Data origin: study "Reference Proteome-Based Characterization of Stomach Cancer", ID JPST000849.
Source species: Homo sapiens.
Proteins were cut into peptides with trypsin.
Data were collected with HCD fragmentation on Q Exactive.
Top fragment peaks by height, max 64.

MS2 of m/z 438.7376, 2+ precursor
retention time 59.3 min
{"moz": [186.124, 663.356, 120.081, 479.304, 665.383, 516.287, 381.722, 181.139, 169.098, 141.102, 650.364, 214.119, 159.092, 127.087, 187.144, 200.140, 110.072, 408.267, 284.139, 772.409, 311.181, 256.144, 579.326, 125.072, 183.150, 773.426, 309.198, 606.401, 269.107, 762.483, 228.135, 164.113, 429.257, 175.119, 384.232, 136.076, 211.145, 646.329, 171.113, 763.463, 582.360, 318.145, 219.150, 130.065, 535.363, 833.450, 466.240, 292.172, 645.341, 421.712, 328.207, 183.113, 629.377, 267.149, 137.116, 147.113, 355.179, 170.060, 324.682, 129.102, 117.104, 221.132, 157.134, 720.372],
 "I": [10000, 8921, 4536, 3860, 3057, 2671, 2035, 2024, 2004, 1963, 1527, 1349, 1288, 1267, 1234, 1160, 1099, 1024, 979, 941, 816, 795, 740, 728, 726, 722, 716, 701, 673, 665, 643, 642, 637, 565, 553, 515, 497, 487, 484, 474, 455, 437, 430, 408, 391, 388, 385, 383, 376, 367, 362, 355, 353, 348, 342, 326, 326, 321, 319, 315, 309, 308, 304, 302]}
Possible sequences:
1) NVFSTFR(+6.02) (confidence 0.99)
Calculated monoisotopic mass: 875.4597 Da
Matched intensity: 44%
Backbone bonds with an ion: 5 of 6
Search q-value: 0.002
Protein: Atlastin-3 (ATL3, Q6DD88)
Measured neutral mass: 875.461 Da
Stretches of unproven order: N1-V2
Peaks accounted for: 186.124: a2, 663.356: y5, 120.081: F immonium, 516.287: y4, 181.139: y1, 214.119: b2, 311.181: y2-NH3, 164.113: y1-NH3, 429.257: y3, 646.329: y5-NH3, 645.341: y5-H2O, 328.207: y2